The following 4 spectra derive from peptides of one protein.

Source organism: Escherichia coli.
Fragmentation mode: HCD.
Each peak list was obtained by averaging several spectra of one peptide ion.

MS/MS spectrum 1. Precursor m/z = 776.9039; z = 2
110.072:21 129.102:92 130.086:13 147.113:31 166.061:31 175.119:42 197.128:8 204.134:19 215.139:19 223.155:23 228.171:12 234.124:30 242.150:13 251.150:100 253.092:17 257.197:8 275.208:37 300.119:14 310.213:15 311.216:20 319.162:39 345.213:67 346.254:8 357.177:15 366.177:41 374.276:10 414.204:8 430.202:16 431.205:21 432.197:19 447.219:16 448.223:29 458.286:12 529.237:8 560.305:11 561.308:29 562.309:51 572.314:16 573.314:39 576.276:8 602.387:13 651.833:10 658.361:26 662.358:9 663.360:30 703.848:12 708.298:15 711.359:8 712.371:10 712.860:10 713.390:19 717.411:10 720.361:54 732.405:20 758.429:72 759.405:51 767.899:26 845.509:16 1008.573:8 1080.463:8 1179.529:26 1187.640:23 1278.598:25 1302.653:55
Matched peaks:
110.072: imm H
129.102: y(1)-H2O
130.086: y(1)-NH3
147.113: y(1)
223.155: a(2)
251.150: b(2)
257.197: y(2)-H2O
275.208: y(2)
366.177: b(3)
374.276: y(3)
602.387: y(5)
651.833: y(10)++
703.848: b(11)++
708.298: b(5)
711.359: y(11)-H2O++
717.411: y(6)
720.361: y(11)++
767.899: parent-H2O++
845.509: y(7)
1008.573: y(8)
1080.463: b(8)
1179.529: b(9)
1187.640: y(9)
1278.598: b(10)
1302.653: y(10)
Putative peptide: LHDY[+15.9949]YKDEVVKK
Match probability: 99%
Alternatives: nothing close

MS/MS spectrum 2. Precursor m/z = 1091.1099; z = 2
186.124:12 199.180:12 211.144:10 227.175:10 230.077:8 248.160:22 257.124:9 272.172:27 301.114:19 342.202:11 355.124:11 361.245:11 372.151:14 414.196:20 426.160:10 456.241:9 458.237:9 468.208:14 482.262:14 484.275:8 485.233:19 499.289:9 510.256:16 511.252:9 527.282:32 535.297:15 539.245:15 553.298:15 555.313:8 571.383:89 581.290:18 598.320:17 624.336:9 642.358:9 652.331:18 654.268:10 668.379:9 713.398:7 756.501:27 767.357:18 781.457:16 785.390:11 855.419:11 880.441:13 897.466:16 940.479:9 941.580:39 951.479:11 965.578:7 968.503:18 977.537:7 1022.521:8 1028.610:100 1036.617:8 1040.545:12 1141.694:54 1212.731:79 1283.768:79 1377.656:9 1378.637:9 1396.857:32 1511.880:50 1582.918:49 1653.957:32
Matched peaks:
199.180: a(2)
227.175: b(2)
248.160: y(2)
257.124: internal-NAA
301.114: internal-DNA
342.202: b(3)
361.245: y(3)
372.151: internal-DNAA
414.196: internal-LDNA
456.241: b(4)
499.289: a(5)
510.256: b(5)-NH3
511.252: b(5)-NH3 isotope
527.282: b(5)
571.383: y(5)
581.290: b(6)-NH3
598.320: b(6)
652.331: b(7)-NH3
767.357: b(8)-NH3
880.441: b(9)-NH3
897.466: b(9)
951.479: b(10)-NH3
968.503: b(10)
1022.521: b(11)-NH3
Putative peptide: LLDNAAADLAAISGQK[+58.0055]PLITK
Match probability: 99%
Alternatives: nothing close

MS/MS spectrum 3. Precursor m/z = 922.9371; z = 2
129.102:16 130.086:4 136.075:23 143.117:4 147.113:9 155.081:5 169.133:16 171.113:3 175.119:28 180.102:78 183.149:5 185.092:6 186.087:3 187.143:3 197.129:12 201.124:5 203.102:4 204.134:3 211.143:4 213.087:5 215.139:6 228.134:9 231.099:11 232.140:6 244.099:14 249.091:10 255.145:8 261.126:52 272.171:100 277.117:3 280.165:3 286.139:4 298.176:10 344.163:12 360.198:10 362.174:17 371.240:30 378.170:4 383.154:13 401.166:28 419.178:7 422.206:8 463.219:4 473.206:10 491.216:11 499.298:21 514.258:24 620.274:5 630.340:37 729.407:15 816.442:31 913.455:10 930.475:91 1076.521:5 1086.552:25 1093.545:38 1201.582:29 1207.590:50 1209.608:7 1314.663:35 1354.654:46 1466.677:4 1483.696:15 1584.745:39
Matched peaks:
136.075: imm Y
169.133: internal-VP-CO
175.119: y(1)
197.129: internal-VP
203.102: internal-TE-CO
213.087: internal-TE-H2O
228.134: internal-QV
231.099: internal-TE
255.145: y(2)-NH3
261.126: b(2)
272.171: y(2)
277.117: internal-EF
344.163: b(3)-H2O
362.174: b(3)
371.240: y(3)
378.170: internal-TEF
463.219: a(4)
473.206: b(4)-H2O
491.216: b(4)
499.298: y(4)
620.274: b(5)-H2O
630.340: y(5)
729.407: y(6)
816.442: y(7)
913.455: y(8)-NH3
930.475: y(8)
1076.521: y(9)-NH3
1093.545: y(9)
1207.590: y(10)
1354.654: y(11)
1466.677: y(12)-NH3
1483.696: y(12)
1584.745: y(13)
Putative peptide: L[+15.9949]MTEFNYNSVMQVPR
Match probability: 99%
Alternatives: nothing close

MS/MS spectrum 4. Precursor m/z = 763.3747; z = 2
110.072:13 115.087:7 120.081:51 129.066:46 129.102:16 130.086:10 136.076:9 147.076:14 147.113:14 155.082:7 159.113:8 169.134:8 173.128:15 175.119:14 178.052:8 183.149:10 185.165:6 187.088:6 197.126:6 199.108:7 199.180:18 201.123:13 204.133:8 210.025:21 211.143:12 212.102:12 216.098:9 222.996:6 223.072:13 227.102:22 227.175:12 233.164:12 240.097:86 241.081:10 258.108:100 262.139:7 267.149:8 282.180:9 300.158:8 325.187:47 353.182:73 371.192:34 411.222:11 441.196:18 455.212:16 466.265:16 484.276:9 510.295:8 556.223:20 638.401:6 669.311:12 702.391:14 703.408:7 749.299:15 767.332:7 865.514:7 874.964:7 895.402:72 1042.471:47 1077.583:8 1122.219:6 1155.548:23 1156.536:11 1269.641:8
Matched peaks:
120.081: imm F
129.102: y(1)-H2O
130.086: y(1)-NH3
136.076: imm Y
147.113: y(1)
199.108: internal-PE-CO
199.180: internal-II-CO
227.102: internal-PE
227.175: internal-II
240.097: b(2)-H2O
241.081: b(2)-NH3
258.108: b(2)
353.182: b(3)-H2O
371.192: b(3)
441.196: y(3)
455.212: internal-PEID
466.265: b(4)-H2O
484.276: b(4)
556.223: y(4)
669.311: y(5)
749.299: internal-PEIDYD[+15.9949]
895.402: y(7)
1042.471: y(8)
1155.548: y(9)
1156.536: y(9) isotope
Putative peptide: EQIIFPEIDYD[+15.9949]K
Match probability: 99%
Alternatives: nothing close

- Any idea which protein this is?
  Large ribosomal subunit protein uL5 (rplE, P62399).

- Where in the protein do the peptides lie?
  LHDYYKDEVVKK (4-15), LMTEFNYNSVMQVPR (16-30), LLDNAAADLAAISGQKPLITK (49-69), EQIIFPEIDYDK (134-145).

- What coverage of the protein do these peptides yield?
  34%, that is 60 of 179 residues.